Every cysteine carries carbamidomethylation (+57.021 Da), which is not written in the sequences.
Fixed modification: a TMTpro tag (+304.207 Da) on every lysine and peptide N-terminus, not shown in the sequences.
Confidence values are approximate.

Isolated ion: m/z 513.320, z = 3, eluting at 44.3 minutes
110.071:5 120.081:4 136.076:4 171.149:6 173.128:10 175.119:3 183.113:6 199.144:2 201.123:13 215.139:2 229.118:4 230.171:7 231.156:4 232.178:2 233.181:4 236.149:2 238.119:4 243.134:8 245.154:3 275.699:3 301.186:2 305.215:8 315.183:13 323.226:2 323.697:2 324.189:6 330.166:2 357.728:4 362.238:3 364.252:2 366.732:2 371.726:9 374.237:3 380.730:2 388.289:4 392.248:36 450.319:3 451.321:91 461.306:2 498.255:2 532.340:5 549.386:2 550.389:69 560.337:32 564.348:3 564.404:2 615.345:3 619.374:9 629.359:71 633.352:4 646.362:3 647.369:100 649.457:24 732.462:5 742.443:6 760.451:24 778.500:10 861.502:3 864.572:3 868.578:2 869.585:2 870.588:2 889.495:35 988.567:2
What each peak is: {"b4": 647.37, "y1": 451.32, "b4-H2O": 629.36, "y2": 550.39, "b1": 392.25, "b6": 889.50, "b3": 560.34, "y3": 649.46, "b5": 760.45, "internal-SI": 201.12, "y4": 778.50, "internal-SI-CO": 173.13, "a4": 619.37, "tag ion": 305.22, "internal-IE": 243.13, "b5-H2O": 742.44, "internal-VV-CO": 171.15, "internal-SI-H2O": 183.11, "a5": 732.46, "a3": 532.34, "internal-EV": 229.12, "y2^2+": 275.70, "a6": 861.50, "internal-IE-CO": 215.14, "a1": 364.25, "a2": 461.31, "b7": 988.57, "internal-SIE": 330.17, "internal-PASIE": 498.26, "internal-VV": 199.14}
Suggested sequence: SPASIEVVK
Confidence: 99%
Other contenders: none
Modifications: only the fixed ones
Formula: C57[13C]14H122N12[15N]4O20
Explained intensity: 83%
Bond coverage: 7 of 8
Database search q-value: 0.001
Species: Homo sapiens
Measured neutral mass: 1536.938 Da

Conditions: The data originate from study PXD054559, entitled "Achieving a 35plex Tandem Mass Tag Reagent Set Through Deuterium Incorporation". Species of origin: Homo sapiens. The sample: material: cells. Peptides were produced with trypsin as the protease. Fragmentation by HCD.